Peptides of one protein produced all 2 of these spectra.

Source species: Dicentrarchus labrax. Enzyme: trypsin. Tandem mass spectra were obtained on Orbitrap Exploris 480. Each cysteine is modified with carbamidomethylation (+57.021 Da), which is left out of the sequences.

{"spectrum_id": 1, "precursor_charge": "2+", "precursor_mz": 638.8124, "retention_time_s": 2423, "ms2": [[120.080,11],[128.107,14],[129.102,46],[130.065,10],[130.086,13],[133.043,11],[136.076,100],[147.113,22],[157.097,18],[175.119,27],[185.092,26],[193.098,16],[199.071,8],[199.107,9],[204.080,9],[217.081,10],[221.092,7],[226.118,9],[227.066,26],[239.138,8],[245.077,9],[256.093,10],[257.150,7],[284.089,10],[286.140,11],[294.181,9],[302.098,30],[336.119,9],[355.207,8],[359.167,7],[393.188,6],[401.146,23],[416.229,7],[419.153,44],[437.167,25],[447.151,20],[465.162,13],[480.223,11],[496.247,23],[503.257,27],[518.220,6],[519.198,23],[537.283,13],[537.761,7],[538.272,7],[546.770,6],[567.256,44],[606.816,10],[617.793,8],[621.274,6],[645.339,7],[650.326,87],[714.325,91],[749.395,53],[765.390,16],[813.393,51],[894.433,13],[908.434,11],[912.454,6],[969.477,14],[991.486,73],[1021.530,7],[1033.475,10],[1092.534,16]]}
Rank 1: SPTPEDLGYAAR (99%)
Fragment annotation:
| m/z | ion |
|---|---|
| 136.076 | Imm-Y |
| 157.097 | a2 |
| 175.119 | y1 |
| 185.092 | b2 |
| 286.140 | b3 |
| 496.247 | y9++ |
| 537.283 | y5 |
| 537.761 | y10-H2O++ |
| 546.770 | y10++ |
| 765.390 | y7 |
| 894.433 | y8 |
| 991.486 | y9 |
| 1092.534 | y10 |

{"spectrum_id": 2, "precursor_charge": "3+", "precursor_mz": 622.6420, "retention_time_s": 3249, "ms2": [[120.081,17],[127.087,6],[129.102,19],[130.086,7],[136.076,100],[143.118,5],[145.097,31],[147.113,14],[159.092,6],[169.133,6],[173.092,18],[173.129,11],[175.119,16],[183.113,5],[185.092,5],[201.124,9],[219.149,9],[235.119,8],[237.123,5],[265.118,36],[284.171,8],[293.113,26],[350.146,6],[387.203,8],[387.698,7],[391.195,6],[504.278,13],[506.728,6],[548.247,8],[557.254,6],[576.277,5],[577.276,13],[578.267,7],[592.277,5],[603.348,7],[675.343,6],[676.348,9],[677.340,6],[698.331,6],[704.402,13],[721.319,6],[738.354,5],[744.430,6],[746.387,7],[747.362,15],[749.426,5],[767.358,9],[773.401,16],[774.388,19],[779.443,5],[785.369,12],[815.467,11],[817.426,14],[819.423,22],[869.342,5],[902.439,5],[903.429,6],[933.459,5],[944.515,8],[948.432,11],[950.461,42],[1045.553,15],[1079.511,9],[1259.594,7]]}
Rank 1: ATSIPHDIQ(+0.98)EPVECLR (95%)
Fragment annotation:
| m/z | ion |
|---|---|
| 145.097 | a2 |
| 173.092 | b2 |
| 175.119 | y1 |
| 350.146 | PHD internal |
| 387.203 | y6++ |
| 577.276 | y4 |
| 592.277 | PHDIQ(+0.98) internal |
| 676.348 | y5 |
| 721.319 | PHDIQ(+0.98)E internal |
| 738.354 | y12-H2O++ |
| 747.362 | y12++ |
| 773.401 | y6 |
| 817.426 | b8-H2O |
| 902.439 | y7 |
| 933.459 | precursor++ |
| 1259.594 | y10 |

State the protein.
Alpha-2-macroglobulin (LOC127362163, A0A8P4KEH9).

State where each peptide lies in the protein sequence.
ATSIPHDIQEPVECLR (638-653), SPTPEDLGYAAR (1218-1229).

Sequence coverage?
2% coverage, from 28 of 1464 residues.